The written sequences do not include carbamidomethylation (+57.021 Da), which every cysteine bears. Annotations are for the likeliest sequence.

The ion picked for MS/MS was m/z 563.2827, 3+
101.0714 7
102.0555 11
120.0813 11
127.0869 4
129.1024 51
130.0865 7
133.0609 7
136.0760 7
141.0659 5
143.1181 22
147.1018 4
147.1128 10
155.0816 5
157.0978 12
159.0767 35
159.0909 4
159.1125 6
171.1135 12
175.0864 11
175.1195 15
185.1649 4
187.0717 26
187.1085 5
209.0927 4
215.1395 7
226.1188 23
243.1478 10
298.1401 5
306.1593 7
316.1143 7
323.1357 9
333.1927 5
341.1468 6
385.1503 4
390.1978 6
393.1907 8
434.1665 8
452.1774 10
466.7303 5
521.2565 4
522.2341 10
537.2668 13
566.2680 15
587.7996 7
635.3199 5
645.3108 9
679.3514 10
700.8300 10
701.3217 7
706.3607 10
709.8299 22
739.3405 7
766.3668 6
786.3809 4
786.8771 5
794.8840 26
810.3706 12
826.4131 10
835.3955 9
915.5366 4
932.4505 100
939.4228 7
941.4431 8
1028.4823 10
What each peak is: 932.4505 (y8), 129.1024 (a2), 794.8840 (y14 2+), 143.1181 (internal-GI-CO), 709.8299 (y12 2+), 175.1195 (y1), 157.0978 (b2), 171.1135 (internal-GI), 102.0555 (imm(E)), 700.8300 (y12-H2O 2+), 706.3607 (y6), 522.2341 (y4), 835.3955 (y7), 645.3108 (y11 2+), 393.1907 (y3), 587.7996 (y10 2+), 306.1593 (y2), 701.3217 (y12-NH3 2+), 766.3668 (y13 2+), 298.1401 (internal-PEA), 635.3199 (y5), 466.7303 (y8 2+), 786.8771 (y14-NH3 2+ iso1), 786.3809 (y14-NH3 2+)
Possible sequences:
  VGIEDNKPEAIESMR (99%)
Molecular formula: C70H118N20O26S
Calculated mass: 1686.8247 Da
Share of listed intensity explained: 52%
Cleavage: one end was not made by the enzyme
Order not shown by the fragments: N6-K7

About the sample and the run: The digesting enzyme was trypsin. Instrument: Q Exactive HF (fragmentation by HCD).